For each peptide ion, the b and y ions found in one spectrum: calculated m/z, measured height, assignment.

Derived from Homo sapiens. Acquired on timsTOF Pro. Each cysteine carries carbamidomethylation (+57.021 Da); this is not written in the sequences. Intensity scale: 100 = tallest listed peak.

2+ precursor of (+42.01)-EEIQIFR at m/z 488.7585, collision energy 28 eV
301.103 84 b2
322.187 51 y2
435.271 60 y3
542.246 59 b4
676.414 100 y5
805.457 67 y6

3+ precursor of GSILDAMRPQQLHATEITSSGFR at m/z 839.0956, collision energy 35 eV
466.241 83 y4
654.321 48 y6
655.848 82 b12²⁺
724.377 90 b13²⁺
767.405 61 y7
874.941 76 b16²⁺
997.495 11 y9
1015.515 100 y18²⁺
1068.532 71 y10
1205.591 74 y11
1310.688 77 b12

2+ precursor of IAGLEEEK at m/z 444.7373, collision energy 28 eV
405.198 100 y3
534.241 38 y4
647.325 38 y5
704.346 59 y6
742.362 58 b7
775.383 36 y7

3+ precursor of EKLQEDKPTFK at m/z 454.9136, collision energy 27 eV
258.145 100 b2
294.181 74 y2
395.229 23 y3
436.230 85 b7²⁺
492.282 55 y4
608.814 94 b10²⁺
617.346 64 y10²⁺
743.357 64 b6
864.446 60 y7
871.452 49 b7
1069.552 25 b9

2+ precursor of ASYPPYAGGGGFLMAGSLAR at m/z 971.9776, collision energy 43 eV
419.193 100 b4
503.294 49 y5
679.309 81 b6
705.371 52 y7
750.346 52 b7
807.367 34 b8
864.389 63 b9
1022.545 40 y10
1079.567 48 y11
1136.588 41 y12
1193.609 60 y13
1264.647 98 y14
1427.710 49 y15

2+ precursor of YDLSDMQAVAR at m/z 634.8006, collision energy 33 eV
675.361 80 y6
790.388 79 y7
877.420 68 y8
990.504 100 y9
1105.531 98 y10

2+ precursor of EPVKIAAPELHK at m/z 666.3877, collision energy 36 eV
284.172 100 y2
397.256 80 y3
567.350 65 b5
638.387 58 b6
765.425 54 y7
806.477 69 b8
935.520 60 b9
1048.604 70 b10
1185.663 30 b11

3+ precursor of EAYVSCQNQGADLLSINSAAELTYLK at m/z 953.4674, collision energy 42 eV
364.150 76 b3
463.219 85 b4
766.435 65 y6
768.438 83 y14²⁺
837.472 52 y7
908.509 85 y8
952.383 54 b8
954.010 100 y18²⁺
995.541 53 y9
1109.584 9 y10
1222.668 57 y11
1309.700 89 y12
1323.527 73 b12
1636.727 9 b15